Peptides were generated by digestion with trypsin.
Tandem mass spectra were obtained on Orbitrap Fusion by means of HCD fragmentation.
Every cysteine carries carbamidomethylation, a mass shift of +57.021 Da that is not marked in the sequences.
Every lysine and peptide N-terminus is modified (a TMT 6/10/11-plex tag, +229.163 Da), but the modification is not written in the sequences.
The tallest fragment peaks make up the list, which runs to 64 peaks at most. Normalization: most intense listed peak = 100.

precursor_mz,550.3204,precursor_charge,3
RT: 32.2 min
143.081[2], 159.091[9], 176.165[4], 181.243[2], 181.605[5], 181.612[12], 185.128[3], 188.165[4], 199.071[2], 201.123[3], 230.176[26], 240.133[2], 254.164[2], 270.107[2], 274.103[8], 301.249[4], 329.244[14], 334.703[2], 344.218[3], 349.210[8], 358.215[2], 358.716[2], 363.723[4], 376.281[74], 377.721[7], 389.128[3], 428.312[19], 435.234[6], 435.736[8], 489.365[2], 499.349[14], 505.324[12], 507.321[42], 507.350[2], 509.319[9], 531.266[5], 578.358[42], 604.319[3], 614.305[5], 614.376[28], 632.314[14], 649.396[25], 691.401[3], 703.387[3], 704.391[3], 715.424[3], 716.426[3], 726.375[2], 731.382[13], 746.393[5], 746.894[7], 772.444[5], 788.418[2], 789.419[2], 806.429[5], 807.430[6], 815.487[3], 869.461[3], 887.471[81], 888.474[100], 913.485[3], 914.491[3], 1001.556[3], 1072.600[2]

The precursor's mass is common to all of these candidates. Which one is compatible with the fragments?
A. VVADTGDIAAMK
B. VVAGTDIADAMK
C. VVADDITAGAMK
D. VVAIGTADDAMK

A; VVADTGDIAAMK.

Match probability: 0.99
Annotated peaks: 143.081 -> int AA, 254.164 -> y(2)(2+), 301.249 -> a(1), 329.244 -> b(1), 376.281 -> y(1), 428.312 -> b(2), 499.349 -> b(3), 507.321 -> y(2), 578.358 -> y(3), 614.376 -> b(4), 649.396 -> y(4), 715.424 -> b(5), 772.444 -> b(6), 869.461 -> b(7)-H2O, 887.471 -> b(7)